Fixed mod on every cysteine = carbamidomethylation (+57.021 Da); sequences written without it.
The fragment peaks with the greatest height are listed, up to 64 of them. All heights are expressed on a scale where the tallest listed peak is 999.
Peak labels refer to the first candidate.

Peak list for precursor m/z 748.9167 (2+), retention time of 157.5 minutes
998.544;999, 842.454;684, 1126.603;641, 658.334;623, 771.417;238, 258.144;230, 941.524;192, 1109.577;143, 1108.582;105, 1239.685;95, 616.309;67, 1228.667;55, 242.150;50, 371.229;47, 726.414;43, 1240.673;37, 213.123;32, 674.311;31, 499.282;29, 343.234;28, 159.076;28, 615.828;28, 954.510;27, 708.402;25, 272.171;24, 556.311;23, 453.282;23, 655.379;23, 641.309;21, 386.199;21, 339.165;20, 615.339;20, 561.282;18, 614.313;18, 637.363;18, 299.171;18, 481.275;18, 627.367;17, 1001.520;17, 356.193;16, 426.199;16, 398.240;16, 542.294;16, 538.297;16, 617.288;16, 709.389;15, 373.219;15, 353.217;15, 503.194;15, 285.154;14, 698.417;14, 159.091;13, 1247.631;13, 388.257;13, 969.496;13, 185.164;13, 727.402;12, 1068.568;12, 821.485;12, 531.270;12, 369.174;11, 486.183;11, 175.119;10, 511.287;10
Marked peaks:
b2 159.08
y1 175.12
int IQ 242.15
b3 258.14
y2 272.17
int QGV 285.15
int IQG 299.17
a4 343.23
b4-18 353.22
y3-17 356.19
b4 371.23
y3 373.22
int GVIQ 398.24
b5-18 481.28
b5 499.28
b6-18 538.30
b6 556.31
y5 561.28
b7-18 637.36
y6-17 641.31
b7 655.38
y6 658.33
a8 698.42
b8-18 708.40
b8-17 709.39
b8 726.41
y7 771.42
b9-18 821.49
y8 842.45
y9 941.52
y10 998.54
y11-17 1109.58
y11 1126.60
y12 1239.69
Best match: TGVIQGVALPGMTPR
Chance of being right: 99%
PTMs: none
Elemental formula: C65H113N19O19S
Precursor mass error: +0.5 ppm
Order taken from the database: T1-G2, G11-M12

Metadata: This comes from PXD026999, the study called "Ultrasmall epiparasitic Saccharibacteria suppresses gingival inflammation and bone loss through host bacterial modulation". Species sampled: Schaalia odontolytica. Enzyme used for proteolysis: trypsin. What were the spectra measured on? Orbitrap Fusion.